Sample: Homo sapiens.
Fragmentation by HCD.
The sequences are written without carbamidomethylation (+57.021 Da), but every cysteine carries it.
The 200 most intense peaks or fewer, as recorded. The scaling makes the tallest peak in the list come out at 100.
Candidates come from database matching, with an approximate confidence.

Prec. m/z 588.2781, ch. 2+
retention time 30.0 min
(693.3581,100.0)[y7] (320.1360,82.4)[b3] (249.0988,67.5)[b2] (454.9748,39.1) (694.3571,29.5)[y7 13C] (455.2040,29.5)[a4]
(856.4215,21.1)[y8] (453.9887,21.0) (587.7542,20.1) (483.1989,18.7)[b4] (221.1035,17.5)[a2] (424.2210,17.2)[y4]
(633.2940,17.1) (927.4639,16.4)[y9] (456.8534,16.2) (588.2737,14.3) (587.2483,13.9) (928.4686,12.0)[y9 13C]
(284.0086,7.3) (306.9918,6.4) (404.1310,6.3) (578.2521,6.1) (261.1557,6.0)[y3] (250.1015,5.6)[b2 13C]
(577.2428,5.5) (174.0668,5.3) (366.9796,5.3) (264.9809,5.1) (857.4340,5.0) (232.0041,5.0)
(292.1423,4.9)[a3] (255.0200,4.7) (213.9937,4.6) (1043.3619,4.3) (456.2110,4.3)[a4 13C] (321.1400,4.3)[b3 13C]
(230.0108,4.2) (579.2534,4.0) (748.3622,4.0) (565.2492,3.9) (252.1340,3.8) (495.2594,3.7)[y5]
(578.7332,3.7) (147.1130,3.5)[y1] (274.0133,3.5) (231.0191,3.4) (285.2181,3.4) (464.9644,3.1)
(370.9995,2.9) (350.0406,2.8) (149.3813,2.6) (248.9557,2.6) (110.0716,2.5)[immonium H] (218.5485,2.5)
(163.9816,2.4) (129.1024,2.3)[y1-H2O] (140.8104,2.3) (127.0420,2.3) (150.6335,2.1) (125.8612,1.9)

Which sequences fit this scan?
(-17.03)-QHAYPTAYGGK
P(correct): 0.99

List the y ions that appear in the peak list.
y1, y3, y4, y5, y7, y8 and y9.

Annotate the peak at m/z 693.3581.
The peak at m/z 693.3581 is the ion y7, which here means the last 7 residues (PTAYGGK), charge 1+.

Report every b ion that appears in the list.
b2, b3 and b4.

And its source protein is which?
Dermokine (DMKN, Q6E0U4), residues 435 to 445.